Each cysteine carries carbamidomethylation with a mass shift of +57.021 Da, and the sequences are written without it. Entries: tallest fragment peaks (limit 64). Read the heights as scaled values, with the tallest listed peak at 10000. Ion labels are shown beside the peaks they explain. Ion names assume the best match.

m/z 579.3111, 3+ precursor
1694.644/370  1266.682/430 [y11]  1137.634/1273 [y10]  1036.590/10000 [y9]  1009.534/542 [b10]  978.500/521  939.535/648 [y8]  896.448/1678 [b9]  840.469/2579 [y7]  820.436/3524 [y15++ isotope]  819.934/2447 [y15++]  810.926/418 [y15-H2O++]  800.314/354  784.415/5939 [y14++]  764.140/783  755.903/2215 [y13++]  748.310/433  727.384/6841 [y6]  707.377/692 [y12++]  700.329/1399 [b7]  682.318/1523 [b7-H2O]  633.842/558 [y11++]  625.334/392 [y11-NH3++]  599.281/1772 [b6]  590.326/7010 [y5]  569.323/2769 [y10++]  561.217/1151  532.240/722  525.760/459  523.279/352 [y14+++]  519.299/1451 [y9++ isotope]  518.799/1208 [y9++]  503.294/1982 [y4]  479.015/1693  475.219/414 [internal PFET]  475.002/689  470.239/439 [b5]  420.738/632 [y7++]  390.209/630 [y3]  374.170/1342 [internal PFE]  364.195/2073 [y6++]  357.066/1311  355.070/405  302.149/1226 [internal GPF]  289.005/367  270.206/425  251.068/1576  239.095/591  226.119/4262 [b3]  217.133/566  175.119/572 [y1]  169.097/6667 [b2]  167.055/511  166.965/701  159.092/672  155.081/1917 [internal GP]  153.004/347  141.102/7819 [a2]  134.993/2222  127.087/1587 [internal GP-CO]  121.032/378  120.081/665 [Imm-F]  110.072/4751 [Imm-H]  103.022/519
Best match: PAGPFETPVLHSLQSR
Posterior probability: 99%
Runners-up: none close
Monoisotopic mass: 1734.9053 Da | Precursor error: +3.5 ppm | Intensity explained: 84% | Bond coverage: 14 of 15 | From protein: Transcription factor GATA-6 (GATA6, Q92908) | Neutral mass: 1734.911 Da | Stretches of unproven order: Q14-S15

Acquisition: Sample organism: Homo sapiens. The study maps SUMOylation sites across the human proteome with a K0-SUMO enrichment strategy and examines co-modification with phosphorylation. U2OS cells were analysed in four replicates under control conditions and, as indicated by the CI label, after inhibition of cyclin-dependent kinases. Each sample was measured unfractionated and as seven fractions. Conditions of this sample: strain: U2OS; material: cells; extract: SUMO-modified peptides enriched; method: Q Exactive HF, fractionated; fraction: fraction 0. Frag. method: HCD.